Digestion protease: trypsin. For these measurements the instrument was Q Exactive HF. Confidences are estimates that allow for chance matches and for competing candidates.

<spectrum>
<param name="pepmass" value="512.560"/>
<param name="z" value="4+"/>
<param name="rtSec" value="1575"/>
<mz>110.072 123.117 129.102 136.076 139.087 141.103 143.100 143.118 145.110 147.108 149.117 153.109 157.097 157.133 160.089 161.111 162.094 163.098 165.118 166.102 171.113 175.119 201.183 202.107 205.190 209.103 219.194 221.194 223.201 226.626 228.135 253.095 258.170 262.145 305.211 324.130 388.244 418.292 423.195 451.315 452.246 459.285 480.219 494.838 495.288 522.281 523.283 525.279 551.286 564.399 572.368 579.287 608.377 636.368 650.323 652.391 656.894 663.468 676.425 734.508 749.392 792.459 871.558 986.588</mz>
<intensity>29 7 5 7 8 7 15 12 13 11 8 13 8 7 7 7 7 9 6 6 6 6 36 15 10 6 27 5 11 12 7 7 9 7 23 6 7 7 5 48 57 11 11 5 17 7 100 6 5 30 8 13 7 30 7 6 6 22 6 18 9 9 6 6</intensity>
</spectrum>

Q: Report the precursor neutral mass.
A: Subtract 1.00728 from the m/z and multiply the result by 4: 2046.211 Da.

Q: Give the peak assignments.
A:
imm H: 110.072
int VG-CO: 129.102
int GL-CO: 143.118
int VG: 157.097
int GL: 171.113
int HA: 209.103
int GLG: 228.135
whole tag: 305.211
int DHA: 324.130
int VDHA: 423.195
y(1): 451.315
b(1): 452.246
b(2)-CH4SO: 459.285
a(2): 495.288
b(2): 523.283
y(2): 564.399
b(3)-CH4SO: 572.368
a(3): 608.377
b(3): 636.368
y(10)++: 656.894
y(3): 663.468
y(4): 734.508
b(5): 792.459
y(5): 871.558
y(6): 986.588

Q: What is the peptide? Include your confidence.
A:
1) [iTRAQ8plex]-M[Oxidation]ALVGLGVDHAVLK[iTRAQ8plex]: very high

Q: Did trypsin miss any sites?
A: Missed sites: 0.

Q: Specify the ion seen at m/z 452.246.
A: m/z 452.246 corresponds to b(1), i.e. the first residue (M), charge 1+.